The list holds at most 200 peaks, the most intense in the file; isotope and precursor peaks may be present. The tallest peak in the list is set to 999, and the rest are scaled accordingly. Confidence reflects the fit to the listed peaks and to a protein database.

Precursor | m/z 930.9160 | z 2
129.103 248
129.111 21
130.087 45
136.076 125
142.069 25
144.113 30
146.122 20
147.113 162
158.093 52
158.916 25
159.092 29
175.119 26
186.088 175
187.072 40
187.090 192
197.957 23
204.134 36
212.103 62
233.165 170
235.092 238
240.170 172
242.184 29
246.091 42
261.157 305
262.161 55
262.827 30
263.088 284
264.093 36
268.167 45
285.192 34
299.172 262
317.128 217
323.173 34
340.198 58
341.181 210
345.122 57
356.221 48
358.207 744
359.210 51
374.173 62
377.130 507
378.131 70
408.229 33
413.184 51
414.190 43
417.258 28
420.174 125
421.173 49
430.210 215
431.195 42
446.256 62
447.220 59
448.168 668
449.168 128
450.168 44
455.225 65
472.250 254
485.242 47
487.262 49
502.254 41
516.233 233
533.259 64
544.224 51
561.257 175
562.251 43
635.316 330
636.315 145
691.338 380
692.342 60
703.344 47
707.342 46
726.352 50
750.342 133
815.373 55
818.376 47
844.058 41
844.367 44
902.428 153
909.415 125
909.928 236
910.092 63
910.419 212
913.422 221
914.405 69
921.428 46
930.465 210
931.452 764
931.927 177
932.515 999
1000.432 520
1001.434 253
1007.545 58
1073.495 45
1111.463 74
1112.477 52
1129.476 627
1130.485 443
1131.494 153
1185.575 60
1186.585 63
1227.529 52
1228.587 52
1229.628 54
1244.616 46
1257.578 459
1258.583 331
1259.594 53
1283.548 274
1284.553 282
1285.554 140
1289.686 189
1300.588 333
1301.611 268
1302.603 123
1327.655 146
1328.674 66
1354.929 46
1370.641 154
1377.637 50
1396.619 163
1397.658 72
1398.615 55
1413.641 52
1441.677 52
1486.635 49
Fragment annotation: 129.103: y1-H2O | 130.087: y1-NH3 | 136.076: immonium Y | 147.113: y1 | 158.093: internal NA-CO | 186.088: internal NA | 212.103: internal NP | 235.092: a2 | 246.091: internal MN | 261.157: y2 | 262.161: y2 iso1 | 263.088: b2 | 264.093: b2 iso1 | 285.192: internal IK[Carbamyl] | 299.172: internal NAI | 317.128: internal MNA | 340.198: y3-H2O | 341.181: y3-NH3 | 358.207: y3 | 359.210: y3 iso1 | 377.130: b3 | 378.131: b3 iso1 | 420.174: a4 | 421.173: a4 iso1 | 430.210: internal MNAI | 431.195: b7++ | 448.168: b4 | 449.168: b4 iso1 | 450.168: b4 iso2 | 455.225: y4-NH3 | 472.250: y4 | 533.259: a5 | 544.224: b5-NH3 | 561.257: b5 | 635.316: y5 | 636.315: y5 iso1 | 707.342: y11++ | 750.342: y6 | 844.367: b7-NH3 | 913.422: y7 | 1000.432: y8 | 1001.434: y8 iso1 | 1111.463: y9-H2O | 1112.477: y9-H2O iso1 | 1129.476: y9 | 1130.485: y9 iso1 | 1131.494: y9 iso2 | 1283.548: y10-NH3 | 1284.553: y10-NH3 iso1 | 1285.554: y10-NH3 iso2 | 1300.588: y10 | 1396.619: y11-NH3 | 1413.641: y11
Sequences that fit:
1. MMNAIK[Carbamyl]ESYDYNPNK 0.99
Molecular formula: C79H121N21O27S2 | Theoretical neutral mass: 1859.8182 Da | Mass error: -0.4 ppm | Intensity explained: 56% | Taxon: Homo sapiens | Measured neutral mass: 1859.817 Da

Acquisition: Taxon: Homo sapiens. Sample conditions: strain: LoVo. The protease here was trypsin. Ion dissociation was performed by HCD.